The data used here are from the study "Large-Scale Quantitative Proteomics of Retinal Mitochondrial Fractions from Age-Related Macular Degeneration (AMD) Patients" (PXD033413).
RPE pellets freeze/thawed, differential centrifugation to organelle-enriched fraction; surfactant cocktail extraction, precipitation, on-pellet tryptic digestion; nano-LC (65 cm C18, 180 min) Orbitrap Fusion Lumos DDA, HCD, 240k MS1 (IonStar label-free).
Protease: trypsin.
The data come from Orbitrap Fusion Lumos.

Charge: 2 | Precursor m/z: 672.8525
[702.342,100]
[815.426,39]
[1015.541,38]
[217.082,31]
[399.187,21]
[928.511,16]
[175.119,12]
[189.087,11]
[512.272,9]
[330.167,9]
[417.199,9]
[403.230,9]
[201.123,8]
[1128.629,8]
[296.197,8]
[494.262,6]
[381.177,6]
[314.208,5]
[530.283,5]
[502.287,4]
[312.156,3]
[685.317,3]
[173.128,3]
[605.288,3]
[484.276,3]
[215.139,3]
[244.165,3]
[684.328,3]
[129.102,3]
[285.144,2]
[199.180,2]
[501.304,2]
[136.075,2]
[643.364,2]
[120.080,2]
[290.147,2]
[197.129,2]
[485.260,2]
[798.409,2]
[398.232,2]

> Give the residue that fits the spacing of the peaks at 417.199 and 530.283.
Difference 113.084, in line with leucine or isoleucine (L/I) (residue mass 113.084).

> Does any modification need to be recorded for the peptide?
No, nothing to report.

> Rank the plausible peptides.
SEISLLPSDIDR
Confidence in the match: 99%

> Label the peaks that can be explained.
{"173.128": "internal IS-CO", "175.119": "y1", "189.087": "a2", "201.123": "internal IS", "217.082": "b2", "290.147": "y2", "296.197": "internal ISL-H2O", "312.156": "b3-H2O", "314.208": "internal ISL", "330.167": "b3", "399.187": "b4-H2O", "403.230": "y3", "417.199": "b4", "502.287": "a5", "512.272": "b5-H2O", "530.283": "b5", "605.288": "y5", "643.364": "b6", "684.328": "y6-H2O", "685.317": "y6-NH3", "702.342": "y6", "815.426": "y7", "928.511": "y8", "1015.541": "y9", "1128.629": "y10"}

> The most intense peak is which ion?
The ion y6 accounts for m/z 702.342: the last 6 residues (PSDIDR), charge 1+.

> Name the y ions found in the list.
y1, y2, y3, y5, y6, y7, y8, y9 and y10.

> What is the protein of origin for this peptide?
Glycerol-3-phosphate dehydrogenase, mitochondrial (GPD2, P43304), residues 616 to 627.

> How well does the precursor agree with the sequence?
The calculated m/z is 672.8539, so the error is -2.1 ppm.